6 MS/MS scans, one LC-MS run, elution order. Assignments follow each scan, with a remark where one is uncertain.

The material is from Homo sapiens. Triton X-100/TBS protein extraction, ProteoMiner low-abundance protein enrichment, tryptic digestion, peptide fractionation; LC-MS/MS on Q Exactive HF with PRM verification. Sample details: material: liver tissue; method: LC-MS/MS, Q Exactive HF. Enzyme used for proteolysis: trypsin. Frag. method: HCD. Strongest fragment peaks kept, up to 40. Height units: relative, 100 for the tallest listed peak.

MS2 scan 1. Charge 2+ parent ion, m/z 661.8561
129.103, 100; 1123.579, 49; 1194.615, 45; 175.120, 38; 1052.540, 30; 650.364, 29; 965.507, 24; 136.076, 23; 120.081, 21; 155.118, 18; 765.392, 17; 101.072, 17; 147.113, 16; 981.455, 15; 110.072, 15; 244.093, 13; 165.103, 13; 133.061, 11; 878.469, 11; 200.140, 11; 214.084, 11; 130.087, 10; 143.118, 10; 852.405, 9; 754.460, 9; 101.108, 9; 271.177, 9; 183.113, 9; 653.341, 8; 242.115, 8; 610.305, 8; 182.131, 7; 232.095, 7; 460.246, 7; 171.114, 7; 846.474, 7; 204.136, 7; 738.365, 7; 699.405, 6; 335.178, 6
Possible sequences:
#1 KAASSIDQFSIR	0.99
Ions assigned: 175.120 -> y1; 650.364 -> y5; 765.392 -> y6; 878.469 -> y7; 965.507 -> y8; 1052.540 -> y9; 1123.579 -> y10; 1194.615 -> y11; 200.140 -> b2; 271.177 -> b3; 182.131 -> b2-H2O; 183.113 -> b2-NH3; 101.108 -> a1; 653.341 -> precursor-NH3 2+; 244.093 -> int DQ; 101.072 -> immonium Q; 120.081 -> immonium F

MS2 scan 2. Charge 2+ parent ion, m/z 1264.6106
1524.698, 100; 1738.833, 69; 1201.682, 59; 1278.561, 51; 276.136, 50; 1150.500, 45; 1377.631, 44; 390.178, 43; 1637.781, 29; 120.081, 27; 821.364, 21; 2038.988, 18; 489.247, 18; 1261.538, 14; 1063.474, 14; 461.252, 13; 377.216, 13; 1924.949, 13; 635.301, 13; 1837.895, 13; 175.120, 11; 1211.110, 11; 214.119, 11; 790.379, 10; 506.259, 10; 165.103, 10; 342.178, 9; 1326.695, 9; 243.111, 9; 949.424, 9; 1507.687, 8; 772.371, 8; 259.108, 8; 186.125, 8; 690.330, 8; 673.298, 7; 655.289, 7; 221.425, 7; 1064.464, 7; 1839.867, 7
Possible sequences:
#1 FQNVNSVTIFVQSNQGEEETTR picked at isotope +1	0.90
Ions assigned: 175.120 -> y1; 377.216 -> y3; 506.259 -> y4; 635.301 -> y5; 821.364 -> y7; 949.424 -> y8; 1063.474 -> y9; 1150.500 -> y10; 1278.561 -> y11; 1377.631 -> y12; 1524.698 -> y13; 1637.781 -> y14; 1738.833 -> y15; 1837.895 -> y16; 1924.949 -> y17; 2038.988 -> y18; 276.136 -> b2; 390.178 -> b3; 489.247 -> b4; 690.330 -> b6; 1261.538 -> y11-NH3; 259.108 -> b2-NH3; 673.298 -> b6-NH3; 772.371 -> b7-NH3; 461.252 -> a4; 186.125 -> int NV-CO; 214.119 -> int NV; 243.111 -> int QN; 342.178 -> int QNV; 120.081 -> immonium F

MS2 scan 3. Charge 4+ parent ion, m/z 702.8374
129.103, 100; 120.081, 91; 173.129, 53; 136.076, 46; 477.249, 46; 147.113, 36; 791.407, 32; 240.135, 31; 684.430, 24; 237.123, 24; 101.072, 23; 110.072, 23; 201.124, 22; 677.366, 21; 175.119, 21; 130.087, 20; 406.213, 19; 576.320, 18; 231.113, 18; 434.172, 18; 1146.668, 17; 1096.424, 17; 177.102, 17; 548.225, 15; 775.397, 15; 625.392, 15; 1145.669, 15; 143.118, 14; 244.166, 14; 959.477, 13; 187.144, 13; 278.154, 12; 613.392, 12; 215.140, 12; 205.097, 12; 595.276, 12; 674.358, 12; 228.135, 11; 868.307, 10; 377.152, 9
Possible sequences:
#1 QFDQDHNLDLAEKDFTVNTVAGAMK picked at isotope +1	0.75
#2 QFDQDHN(+0.98)LDLAEKDFTVNTVAGAMK	0.05
Ions assigned (top candidate): 147.113 -> y1; 278.154 -> y2; 406.213 -> y4; 477.249 -> y5; 576.320 -> y6; 677.366 -> y7; 791.407 -> y8; 129.103 -> y1-H2O; 130.087 -> y1-NH3; 377.152 -> b6-H2O 2+; 434.172 -> b7-H2O 2+; 548.225 -> b9-H2O 2+; 101.072 -> a1; 173.129 -> int TV-CO; 201.124 -> int TV; 228.135 -> int NL; 110.072 -> immonium H; 120.081 -> immonium F

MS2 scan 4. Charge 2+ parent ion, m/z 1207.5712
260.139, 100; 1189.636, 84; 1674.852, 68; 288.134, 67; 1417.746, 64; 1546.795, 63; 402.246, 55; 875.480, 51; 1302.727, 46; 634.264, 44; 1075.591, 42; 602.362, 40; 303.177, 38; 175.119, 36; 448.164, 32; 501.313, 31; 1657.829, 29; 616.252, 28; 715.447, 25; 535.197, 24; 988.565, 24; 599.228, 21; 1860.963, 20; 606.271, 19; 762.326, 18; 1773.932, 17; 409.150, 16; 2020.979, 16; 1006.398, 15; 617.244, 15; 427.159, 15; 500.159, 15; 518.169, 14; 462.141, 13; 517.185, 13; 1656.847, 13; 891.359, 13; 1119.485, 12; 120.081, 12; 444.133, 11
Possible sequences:
#1 (+42.01)-M(+15.99)GFC(+57.02)SVQEDINSLC(+57.02)LTVVQR	0.90
Ions assigned: 175.119 -> y1; 303.177 -> y2; 402.246 -> y3; 501.313 -> y4; 602.362 -> y5; 715.447 -> y6; 875.480 -> y7; 988.565 -> y8; 1075.591 -> y9; 1189.636 -> y10; 1302.727 -> y11; 1417.746 -> y12; 1546.795 -> y13; 1674.852 -> y14; 1773.932 -> y15; 1860.963 -> y16; 2020.979 -> y17; 1656.847 -> y14-H2O; 1657.829 -> y14-NH3; 120.081 -> immonium F

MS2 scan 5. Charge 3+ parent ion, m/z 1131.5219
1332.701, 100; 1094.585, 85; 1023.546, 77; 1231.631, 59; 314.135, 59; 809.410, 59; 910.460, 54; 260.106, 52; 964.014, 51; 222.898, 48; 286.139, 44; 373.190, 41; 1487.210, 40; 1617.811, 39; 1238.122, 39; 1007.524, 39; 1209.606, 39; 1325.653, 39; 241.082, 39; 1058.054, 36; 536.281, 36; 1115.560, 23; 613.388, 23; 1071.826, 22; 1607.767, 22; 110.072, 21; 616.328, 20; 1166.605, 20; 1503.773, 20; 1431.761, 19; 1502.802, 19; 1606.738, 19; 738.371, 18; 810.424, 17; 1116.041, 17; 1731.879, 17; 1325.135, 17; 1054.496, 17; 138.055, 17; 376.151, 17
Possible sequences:
#1 (+43.01)-M(+15.99)ETYC(+57.02)SSGSTDTSPVIDAVTHALTATTPYTR	0.90
Ions assigned: 536.281 -> y4; 738.371 -> y6; 809.410 -> y7; 910.460 -> y8; 1023.546 -> y9; 1094.585 -> y10; 1231.631 -> y11; 616.328 -> y11 2+; 1332.701 -> y12; 1431.761 -> y13; 1502.802 -> y14; 1617.811 -> y15; 964.014 -> y18 2+; 1007.524 -> y19 2+; 1058.054 -> y20 2+; 1115.560 -> y21 2+; 1209.606 -> y23 2+; 1238.122 -> y24 2+; 1325.135 -> y26 2+; 286.139 -> int TSP; 110.072 -> immonium H

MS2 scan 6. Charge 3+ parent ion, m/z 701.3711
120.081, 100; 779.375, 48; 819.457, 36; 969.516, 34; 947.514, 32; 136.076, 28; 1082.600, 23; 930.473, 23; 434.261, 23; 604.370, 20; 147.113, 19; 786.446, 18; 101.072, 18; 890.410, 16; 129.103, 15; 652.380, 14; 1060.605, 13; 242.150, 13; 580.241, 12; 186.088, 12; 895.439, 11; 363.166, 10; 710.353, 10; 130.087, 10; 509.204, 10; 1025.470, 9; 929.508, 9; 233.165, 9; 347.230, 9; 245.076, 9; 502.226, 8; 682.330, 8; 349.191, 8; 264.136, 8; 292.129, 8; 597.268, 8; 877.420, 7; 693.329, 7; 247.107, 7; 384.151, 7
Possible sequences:
#1 QYAYALANFIQSQGISSLK	0.99
Ions assigned: 147.113 -> y1; 347.230 -> y3; 434.261 -> y4; 604.370 -> y6; 819.457 -> y8; 947.514 -> y9; 1060.605 -> y10; 292.129 -> b2; 363.166 -> b3; 597.268 -> b5; 710.353 -> b6; 895.439 -> b8; 129.103 -> y1-H2O; 130.087 -> y1-NH3; 929.508 -> y9-H2O; 509.204 -> b4-NH3; 580.241 -> b5-NH3; 693.329 -> b6-NH3; 877.420 -> b8-H2O; 1025.470 -> b9-NH3; 101.072 -> a1; 264.136 -> a2; 186.088 -> int AN; 242.150 -> int IQ; 120.081 -> immonium F; 136.076 -> immonium Y
Likely also present: KGPNVVGPYGLLQPFADAMK, charge 3, m/z 701.38; its peaks: 349.191 -> y3; 652.380 -> b7; 779.375 -> y7; 969.516 -> b10; 1082.600 -> b11